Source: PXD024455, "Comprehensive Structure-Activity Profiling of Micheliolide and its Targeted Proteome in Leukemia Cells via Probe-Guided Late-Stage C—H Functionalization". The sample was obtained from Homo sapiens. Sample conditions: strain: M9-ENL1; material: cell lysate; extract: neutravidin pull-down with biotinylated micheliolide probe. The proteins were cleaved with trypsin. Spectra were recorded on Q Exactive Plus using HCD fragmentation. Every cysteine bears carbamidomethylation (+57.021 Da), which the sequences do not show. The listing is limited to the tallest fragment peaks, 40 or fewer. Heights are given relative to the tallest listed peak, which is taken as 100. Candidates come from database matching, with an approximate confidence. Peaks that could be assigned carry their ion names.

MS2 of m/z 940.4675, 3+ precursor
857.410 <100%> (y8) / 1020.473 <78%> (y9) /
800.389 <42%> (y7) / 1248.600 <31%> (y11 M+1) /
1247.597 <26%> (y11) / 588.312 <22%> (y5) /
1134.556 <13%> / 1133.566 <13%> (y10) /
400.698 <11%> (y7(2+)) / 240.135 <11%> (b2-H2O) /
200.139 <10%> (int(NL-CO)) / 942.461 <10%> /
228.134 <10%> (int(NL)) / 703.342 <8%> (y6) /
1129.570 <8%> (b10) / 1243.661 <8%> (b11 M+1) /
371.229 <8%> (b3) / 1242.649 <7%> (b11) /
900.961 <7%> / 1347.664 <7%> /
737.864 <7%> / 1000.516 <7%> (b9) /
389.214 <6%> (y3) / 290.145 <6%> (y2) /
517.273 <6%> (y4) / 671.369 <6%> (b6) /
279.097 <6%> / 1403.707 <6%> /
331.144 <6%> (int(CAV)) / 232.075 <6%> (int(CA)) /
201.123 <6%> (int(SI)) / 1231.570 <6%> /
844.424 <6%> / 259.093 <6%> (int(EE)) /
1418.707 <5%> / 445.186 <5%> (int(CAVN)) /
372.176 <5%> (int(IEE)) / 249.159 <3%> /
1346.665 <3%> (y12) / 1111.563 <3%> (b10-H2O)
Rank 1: EKITAQSIEELCAVNLYGPDAQVDR, very high
Modified residues: only the fixed ones | Calculated mass: 2818.3807 Da | Intensity explained: 86% | Bond coverage: 16 of 24 | From protein: DNA-dependent protein kinase catalytic subunit (PRKDC, P78527) | Protein positions: 1421-1445 | Observed mass: 2818.381 Da | Order taken from the database: E1-I3, T4-Q6, S7-E9, C12-A13, D24-R25